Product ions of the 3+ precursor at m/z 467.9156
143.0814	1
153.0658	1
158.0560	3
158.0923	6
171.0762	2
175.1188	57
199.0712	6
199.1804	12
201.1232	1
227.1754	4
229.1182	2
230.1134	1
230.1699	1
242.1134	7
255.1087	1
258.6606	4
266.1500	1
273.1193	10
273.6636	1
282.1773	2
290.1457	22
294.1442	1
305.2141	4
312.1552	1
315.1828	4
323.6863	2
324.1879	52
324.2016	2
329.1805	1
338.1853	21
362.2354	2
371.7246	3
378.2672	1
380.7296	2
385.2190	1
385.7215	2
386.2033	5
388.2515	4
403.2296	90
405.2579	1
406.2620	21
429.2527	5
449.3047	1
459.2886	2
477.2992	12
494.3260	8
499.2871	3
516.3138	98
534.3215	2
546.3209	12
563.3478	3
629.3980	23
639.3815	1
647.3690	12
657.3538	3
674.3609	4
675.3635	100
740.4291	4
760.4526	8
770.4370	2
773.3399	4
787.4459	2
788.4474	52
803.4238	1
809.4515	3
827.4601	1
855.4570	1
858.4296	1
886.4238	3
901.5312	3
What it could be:
1. [TMTpro]-TAS[Phospho]ELLLDR | 99%
Mods: a TMTpro tag on the N-terminus and phosphorylation on S3
Precursor error: +0.9 ppm
Intensity explained: 75%
Bond coverage: 7 of 8
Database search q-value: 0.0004
Protein: Piezo-type mechanosensitive ion channel component 1 (PIEZO1, Q92508)
Residues: 1644-1652
Organism: Homo sapiens
Precursor neutral mass: 1400.725 Da
Stretches of unproven order: S3-E4
Marked peaks: 175.12 y_1 +R; 290.15 y_2 +D; 403.23 y_3 +L; 516.31 y_4 +L; 258.66 y_4 2+; 629.40 y_5 +L; 406.26 b_1 +[TMTpro]-T; 477.30 b_2 +A; 773.34 b_4 +S[Phospho]E; 886.42 b_5 +L; 158.09 y_1-NH3; 273.12 y_2-NH3; 385.22 y_3-H2O; 386.20 y_3-NH3; 499.29 y_4-NH3; 740.43 y_6-H2O; 827.46 y_7-H3PO4; 459.29 b_2-H2O; 546.32 b_3-H3PO4; 675.36 b_4-H3PO4; 788.45 b_5-H3PO4; 901.53 b_6-H3PO4; 378.27 a_1; 449.30 a_2; 858.43 a_5; 199.18 int LL-CO; 201.12 int LD-CO; 227.18 int LL; 229.12 int LD; 305.21 tag ion

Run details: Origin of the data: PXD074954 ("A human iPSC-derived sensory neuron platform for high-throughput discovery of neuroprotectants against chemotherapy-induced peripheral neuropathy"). Species of origin: Homo sapiens. Sample details: run type: fraction series; extract: Fe-NTA phosphopeptide enrichment; fraction: 21. Proteolysis was carried out with trypsin. The peptide ions were fragmented by HCD; the mass spectrometer was Orbitrap Ascend.